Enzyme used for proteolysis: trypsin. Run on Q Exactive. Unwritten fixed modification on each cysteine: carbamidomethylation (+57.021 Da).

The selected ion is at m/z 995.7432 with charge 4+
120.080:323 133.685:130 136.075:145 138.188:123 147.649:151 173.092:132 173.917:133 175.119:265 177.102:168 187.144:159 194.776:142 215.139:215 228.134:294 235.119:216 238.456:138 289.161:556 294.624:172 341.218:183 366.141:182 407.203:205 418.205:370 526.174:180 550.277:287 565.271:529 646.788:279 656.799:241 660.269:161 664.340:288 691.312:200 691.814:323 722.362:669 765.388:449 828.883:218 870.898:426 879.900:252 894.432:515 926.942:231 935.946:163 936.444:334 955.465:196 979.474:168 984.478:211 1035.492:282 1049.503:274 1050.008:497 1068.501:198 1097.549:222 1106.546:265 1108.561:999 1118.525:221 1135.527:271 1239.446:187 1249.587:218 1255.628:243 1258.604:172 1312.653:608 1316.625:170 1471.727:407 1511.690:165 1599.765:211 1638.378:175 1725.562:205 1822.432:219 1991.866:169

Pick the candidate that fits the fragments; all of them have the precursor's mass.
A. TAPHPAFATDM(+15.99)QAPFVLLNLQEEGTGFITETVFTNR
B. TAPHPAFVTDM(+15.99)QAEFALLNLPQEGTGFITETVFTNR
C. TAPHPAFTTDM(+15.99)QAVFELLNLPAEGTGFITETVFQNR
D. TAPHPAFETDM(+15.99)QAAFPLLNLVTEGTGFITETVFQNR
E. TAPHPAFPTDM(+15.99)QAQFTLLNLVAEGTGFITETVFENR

(E)

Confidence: 99%
Marked peaks:
y1 175.119
y2 289.161
y3 418.205
y4 565.271
y5 664.340
y6 765.388
y7 894.432
y9 1108.561
y10 1255.628
y11 1312.653
y14 1599.765
b2 173.092
b4 407.203
b7 722.362
b10 1035.492
b13^2 691.312
b15^2 828.883
b17^2 935.946
b19^2 1049.503
b11-CH4SO 1118.525
b12-H2O^2 646.788
b17-H2O^2 926.942
int(TL-CO) 187.144
int(TL) 215.139
int(LN) 228.134
int(PH) 235.119
int(LLN) 341.218
int(PHPAF) 550.277
int(PTDM(+15.99)QA) 660.269
immonium F 120.080
b13^2 iso1 691.814
b17^2 iso1 936.444
b19^2 iso1 1050.008